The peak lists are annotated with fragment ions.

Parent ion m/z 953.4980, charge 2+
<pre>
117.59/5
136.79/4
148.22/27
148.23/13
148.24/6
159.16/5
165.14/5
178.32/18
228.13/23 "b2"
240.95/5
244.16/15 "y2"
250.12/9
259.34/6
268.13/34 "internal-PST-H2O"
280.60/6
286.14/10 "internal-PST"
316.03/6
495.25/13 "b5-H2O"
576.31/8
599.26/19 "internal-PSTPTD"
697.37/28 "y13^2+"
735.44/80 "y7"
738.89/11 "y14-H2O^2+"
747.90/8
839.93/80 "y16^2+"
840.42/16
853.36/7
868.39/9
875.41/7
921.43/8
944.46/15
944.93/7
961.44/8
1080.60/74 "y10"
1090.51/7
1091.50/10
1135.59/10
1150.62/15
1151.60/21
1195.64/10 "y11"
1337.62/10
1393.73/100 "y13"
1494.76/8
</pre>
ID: INPSTPTDPTFPPPLSPK (prob. 0.90)
Calculated mass: 1904.9884 Da; Mass error: -3.6 ppm; Cleavages seen: 6 of 17; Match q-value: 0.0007; Precursor neutral mass: 1904.981 Da; Stretches of unproven order: I1-N2, P3-T5, P6-T7, P9-F11, P12-S16, P17-K18

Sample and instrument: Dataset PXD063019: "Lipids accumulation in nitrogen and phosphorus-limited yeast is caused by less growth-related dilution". The study's record names Yarrowia lipolytica and Rhodotorula toruloides. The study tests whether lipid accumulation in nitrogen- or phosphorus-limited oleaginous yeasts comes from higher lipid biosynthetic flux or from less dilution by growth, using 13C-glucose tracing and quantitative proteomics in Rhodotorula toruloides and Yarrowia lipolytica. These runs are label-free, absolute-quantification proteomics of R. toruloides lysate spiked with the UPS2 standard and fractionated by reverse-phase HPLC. Experimental condition: strain: IFO0880; material: cells; method: label-free data-dependent acquisition, Orbitrap Fusion Lumos. The peptides come from proteins digested with trypsin. Precursors were fragmented using HCD.